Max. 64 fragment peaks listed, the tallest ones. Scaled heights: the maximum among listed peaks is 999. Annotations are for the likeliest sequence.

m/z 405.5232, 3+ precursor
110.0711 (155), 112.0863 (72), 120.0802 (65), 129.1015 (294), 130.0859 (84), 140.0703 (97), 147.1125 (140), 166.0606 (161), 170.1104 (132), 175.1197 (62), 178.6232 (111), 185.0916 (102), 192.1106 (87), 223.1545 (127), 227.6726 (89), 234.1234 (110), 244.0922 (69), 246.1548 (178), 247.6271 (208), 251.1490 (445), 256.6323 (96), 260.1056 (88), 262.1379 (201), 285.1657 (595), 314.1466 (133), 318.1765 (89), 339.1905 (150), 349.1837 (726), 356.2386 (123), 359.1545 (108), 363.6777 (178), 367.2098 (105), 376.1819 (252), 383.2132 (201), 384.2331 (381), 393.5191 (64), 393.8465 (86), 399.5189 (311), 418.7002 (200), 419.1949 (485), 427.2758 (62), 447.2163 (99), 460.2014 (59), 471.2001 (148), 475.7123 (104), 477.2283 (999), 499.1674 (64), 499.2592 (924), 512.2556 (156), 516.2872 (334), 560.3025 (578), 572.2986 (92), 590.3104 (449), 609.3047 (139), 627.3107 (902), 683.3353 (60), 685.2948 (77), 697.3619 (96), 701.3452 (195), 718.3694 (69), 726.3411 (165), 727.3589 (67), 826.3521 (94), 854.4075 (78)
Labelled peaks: y1 at 175.1197, y2 at 246.1548, y3 at 383.2132, y3++ at 192.1106, y4 at 512.2556, y4++ at 256.6323, y5++ at 314.1466, y6 at 726.3411, y6++ at 363.6777, y7 at 854.4075, y4-H2O++ at 247.6271, y7-H2O++ at 418.7002, y7-NH3++ at 419.1949, b4-H2O at 471.2001, b6-H2O at 685.2948, precursor-H2O+++ at 399.5189, immonium H at 110.0711, immonium R-NH3 at 112.0863
What it could be: {"QTMQVDEHAR": "high, 98%"}
Modified residues: none
Calculated mass: 1213.5510 Da
Precursor error: -2.6 ppm
Matched intensity: 22%
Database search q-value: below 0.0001
Protein: 3-ketoacyl-CoA thiolase, mitochondrial (ACAA2, P42765)
Stretches of unproven order: Q1-M3

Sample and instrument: Taxonomy: Homo sapiens. Proteomic analysis of colon biopsy tissue from ulcerative colitis patients, comparing responders and non-responders to infliximab, and severe versus mild disease without infliximab history. The aim is to identify candidate drug targets and predictors of non-response to infliximab. Sample details: material: colon biopsy tissue; clinical group: severe ulcerative colitis; treatment: none (no infliximab history). The proteins had been digested by trypsin. The mass spectrometer used was Orbitrap Exploris 480, with HCD as the fragmentation method.